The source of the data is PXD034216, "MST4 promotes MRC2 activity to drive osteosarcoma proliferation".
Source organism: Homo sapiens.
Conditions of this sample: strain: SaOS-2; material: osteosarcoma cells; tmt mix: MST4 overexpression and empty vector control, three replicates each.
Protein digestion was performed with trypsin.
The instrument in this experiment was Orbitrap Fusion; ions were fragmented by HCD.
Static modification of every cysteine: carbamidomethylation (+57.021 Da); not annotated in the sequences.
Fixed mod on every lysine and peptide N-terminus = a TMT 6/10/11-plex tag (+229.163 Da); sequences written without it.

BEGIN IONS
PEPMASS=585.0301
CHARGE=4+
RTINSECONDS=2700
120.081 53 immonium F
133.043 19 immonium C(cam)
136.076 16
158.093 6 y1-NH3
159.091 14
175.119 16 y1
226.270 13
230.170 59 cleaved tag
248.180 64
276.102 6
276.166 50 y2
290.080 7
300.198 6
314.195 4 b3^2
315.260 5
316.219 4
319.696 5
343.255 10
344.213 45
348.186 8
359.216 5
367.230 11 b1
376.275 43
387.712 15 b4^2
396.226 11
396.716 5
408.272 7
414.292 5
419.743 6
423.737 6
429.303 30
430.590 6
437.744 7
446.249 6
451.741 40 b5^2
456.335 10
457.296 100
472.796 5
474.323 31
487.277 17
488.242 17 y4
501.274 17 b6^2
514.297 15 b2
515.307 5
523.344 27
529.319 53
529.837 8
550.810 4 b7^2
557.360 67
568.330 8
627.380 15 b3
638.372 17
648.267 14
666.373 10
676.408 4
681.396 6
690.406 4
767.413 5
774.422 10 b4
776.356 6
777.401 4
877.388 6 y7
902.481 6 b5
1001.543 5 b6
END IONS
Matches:
1) HFIM(ox)QVVCEATQCPDTR | 0.99
Mass error: -0.1 ppm; Matched intensity: 33%; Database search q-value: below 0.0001; Order not fixed by the main ion series: C8-A10, T11-C13, P14-D15